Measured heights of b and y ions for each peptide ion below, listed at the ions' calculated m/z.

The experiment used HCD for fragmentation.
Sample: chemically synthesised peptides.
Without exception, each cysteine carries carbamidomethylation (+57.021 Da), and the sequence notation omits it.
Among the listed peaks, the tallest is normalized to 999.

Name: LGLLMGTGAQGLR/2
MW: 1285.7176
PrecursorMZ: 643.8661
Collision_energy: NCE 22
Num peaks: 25
171.113 20 b2
175.119 50 y1
284.197 420 b3
288.203 10 y2
345.224 70 y3
397.281 250 b4
445.729 30 y9^2+
473.283 60 y4
502.271 170 y10^2+
528.321 290 b5
544.320 60 y5
558.813 100 y11^2+
585.343 60 b6
587.324 30 y12^2+
601.342 230 y6
686.391 60 b7
702.389 190 y7
743.412 10 b8
759.411 999 y8
814.449 20 b9
890.451 749 y9
942.508 40 b10
1003.535 190 y10
1112.613 30 b12
1173.641 20 y12

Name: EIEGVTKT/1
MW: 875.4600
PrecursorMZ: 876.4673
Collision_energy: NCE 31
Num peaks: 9
243.134 348 b2
248.160 543 y2
349.208 999 y3
372.177 282 b3
429.198 912 b4
505.298 695 y5
528.266 521 b5
629.314 282 b6
634.341 565 y6

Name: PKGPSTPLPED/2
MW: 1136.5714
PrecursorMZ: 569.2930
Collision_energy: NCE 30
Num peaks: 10
134.045 80 y1
226.155 70 b2
263.087 40 y2
360.140 999 y3
438.253 80 b9^2+
467.261 20 b5
502.774 90 b10^2+
568.309 130 b6
570.277 60 y5
778.446 689 b8

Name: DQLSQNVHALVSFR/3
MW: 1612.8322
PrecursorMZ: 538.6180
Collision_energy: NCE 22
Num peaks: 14
244.093 989 b2
357.177 150 b3
409.219 30 y3
415.238 40 y7^2+
444.209 30 b4
464.772 30 y8^2+
508.288 30 y4
521.793 90 y9^2+
585.823 110 y10^2+
621.372 20 y5
629.339 879 y11^2+
685.881 999 y12^2+
692.409 20 y6
829.468 20 y7